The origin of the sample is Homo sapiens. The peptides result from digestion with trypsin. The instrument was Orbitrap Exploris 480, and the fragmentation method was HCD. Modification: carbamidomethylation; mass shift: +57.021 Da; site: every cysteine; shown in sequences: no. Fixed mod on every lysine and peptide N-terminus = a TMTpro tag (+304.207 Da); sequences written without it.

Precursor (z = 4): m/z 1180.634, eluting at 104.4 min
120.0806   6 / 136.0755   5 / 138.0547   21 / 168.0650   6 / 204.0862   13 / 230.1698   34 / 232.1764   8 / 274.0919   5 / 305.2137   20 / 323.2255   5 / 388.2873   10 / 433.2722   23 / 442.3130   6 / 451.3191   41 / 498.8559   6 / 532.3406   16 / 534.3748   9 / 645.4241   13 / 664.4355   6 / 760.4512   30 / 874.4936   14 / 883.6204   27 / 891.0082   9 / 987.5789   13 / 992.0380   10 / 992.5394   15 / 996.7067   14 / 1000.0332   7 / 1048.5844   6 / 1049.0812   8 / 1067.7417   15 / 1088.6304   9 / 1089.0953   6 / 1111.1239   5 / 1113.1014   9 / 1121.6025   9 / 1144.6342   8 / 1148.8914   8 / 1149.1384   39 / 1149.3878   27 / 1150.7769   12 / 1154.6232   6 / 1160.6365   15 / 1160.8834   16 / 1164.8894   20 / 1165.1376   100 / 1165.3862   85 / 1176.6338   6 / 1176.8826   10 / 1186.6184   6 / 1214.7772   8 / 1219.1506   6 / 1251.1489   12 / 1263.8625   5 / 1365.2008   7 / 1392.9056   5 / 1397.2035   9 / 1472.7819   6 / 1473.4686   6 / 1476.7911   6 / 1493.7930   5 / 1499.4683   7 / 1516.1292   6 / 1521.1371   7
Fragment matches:
  136.0755 Imm-Y
  305.2137 intact tag
  433.2722 b1
  442.3130 y2++
  451.3191 y1
  498.8559 y3++
  532.3406 b2
  534.3748 y4++
  645.4241 b3
  664.4355 y6++
  760.4512 b4
  874.4936 b5
  883.6204 y2
  891.0082 b10++
  987.5789 b6
  992.0380 b12++
  992.5394 b12++ 13C
  996.7067 y3
  1048.5844 b13++
  1049.0812 b13++ 13C
  1067.7417 y4
  1088.6304 b7
  1113.1014 b14++
  1150.7769 y5-CH4SO
  1186.6184 b15++
  1214.7772 y5
  1263.8625 y6-CH4SO
  1392.9056 y7-CH4SO
Call: QVLDNLTMEKSDLEM[Oxidation]QYETLQEELM[Oxidation]ALKK
Reliability: 0.98
Chemical formula: C181[13C]28H348N40[15N]8O66S3; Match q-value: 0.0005; From protein: Keratin, type I cytoskeletal 9 (KRT9, P35527); Residues: 262-290; Species: Homo sapiens; Observed mass: 4718.507 Da; Order not shown by the fragments: M8-K10, S11-D12, Q16-E23